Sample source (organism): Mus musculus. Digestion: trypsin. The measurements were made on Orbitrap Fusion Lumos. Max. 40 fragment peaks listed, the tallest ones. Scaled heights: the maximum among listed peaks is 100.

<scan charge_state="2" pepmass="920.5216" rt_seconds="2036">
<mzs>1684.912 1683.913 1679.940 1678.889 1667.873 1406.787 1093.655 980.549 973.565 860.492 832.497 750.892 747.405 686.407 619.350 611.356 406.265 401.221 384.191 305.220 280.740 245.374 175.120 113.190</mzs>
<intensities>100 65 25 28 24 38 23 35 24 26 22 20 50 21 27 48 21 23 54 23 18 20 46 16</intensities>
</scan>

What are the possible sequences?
{"[+304.2071]-EGQQILQQPLPER": "firm"}

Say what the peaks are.
175.12 -> y1, 305.22 -> intact tag, 384.19 -> y3-NH3, 401.22 -> y3, 406.27 -> a1, 611.36 -> y5, 619.35 -> b3, 747.41 -> b4, 832.50 -> a5, 860.49 -> b5, 973.57 -> b6, 980.55 -> y8, 1093.66 -> y9, 1406.79 -> y12